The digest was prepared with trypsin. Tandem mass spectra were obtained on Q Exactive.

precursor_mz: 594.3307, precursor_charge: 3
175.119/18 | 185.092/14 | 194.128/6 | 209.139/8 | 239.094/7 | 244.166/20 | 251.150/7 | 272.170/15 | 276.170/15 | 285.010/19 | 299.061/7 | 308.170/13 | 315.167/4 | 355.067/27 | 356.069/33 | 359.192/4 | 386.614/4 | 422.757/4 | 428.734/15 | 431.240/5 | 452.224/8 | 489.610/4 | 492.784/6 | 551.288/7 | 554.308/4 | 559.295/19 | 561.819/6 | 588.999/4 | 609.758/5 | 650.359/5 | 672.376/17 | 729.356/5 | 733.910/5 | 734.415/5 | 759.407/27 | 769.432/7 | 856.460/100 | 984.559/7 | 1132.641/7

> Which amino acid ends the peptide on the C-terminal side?
Arginine, R.

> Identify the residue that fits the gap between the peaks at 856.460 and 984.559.
Peak-to-peak difference 128.099; matches lysine (K), residue mass 128.095.

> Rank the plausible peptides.
DKAHVVFKPSLQQQR (0.99)

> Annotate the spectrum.
175.12 y1, 431.24 y3, 559.30 y4, 672.38 y5, 759.41 y6, 856.46 y7, 428.73 y7^2, 984.56 y8, 492.78 y8^2, 733.91 y12^2, 489.61 y12^3, 769.43 y13^2, 315.17 b3, 452.22 b4, 551.29 b5, 650.36 b6, 185.09 internal-PS, 276.17 internal-FK, 308.17 internal-AHV, 734.42 y12^2 13C